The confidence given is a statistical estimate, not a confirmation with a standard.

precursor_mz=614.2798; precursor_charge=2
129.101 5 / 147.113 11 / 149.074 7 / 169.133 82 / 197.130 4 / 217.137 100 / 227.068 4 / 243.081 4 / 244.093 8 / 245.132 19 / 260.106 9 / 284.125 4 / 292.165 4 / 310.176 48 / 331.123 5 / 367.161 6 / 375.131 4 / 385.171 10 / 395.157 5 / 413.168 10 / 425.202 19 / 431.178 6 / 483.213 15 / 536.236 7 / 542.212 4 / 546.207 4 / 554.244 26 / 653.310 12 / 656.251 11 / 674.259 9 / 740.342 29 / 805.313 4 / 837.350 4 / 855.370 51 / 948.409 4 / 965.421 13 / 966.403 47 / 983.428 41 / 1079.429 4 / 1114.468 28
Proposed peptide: IMQDSVEDYK (secure, 99%)
PTMs: none | Monoisotopic mass: 1226.5489 Da | Mass error: -3.1 ppm | Bond coverage: 9 of 9 | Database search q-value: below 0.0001 | Observed mass: 1226.545 Da | Order not fixed by the main ion series: none
Identified fragments:
147.113,y1
310.176,y2
425.202,y3
554.244,y4
653.310,y5
740.342,y6
855.370,y7
983.428,y8
1114.468,y9
245.132,b2
129.101,y1-H2O
292.165,y2-H2O
536.236,y4-H2O
965.421,y8-H2O
966.403,y8-NH3
483.213,y8-H2O 2+
217.137,a2
244.093,internal-QD
260.106,internal-MQ
331.123,internal-QDS
375.131,internal-MQD
431.178,internal-DSVE

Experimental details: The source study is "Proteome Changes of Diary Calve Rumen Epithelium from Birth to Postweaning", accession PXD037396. Origin (species): Bos taurus. Conditions of this sample: strain: Holstein; material: rumen epithelium. Digestion was done with trypsin. For these measurements the instrument was Q Exactive HF and fragmentation was done by HCD.